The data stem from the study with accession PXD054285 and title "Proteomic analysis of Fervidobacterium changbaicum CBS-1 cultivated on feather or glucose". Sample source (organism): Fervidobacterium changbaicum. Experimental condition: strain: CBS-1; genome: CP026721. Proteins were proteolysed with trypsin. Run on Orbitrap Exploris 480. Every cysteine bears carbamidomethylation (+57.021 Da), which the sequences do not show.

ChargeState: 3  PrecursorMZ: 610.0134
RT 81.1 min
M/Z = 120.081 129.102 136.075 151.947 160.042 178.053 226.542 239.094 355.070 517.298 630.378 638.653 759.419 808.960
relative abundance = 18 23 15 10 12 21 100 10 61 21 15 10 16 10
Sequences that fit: {"KIANIMGVEIEIIQEK": "possible"}
Interpreted peaks:
  129.10 y1-H2O
  517.30 y4
  759.42 y6
  630.38 y5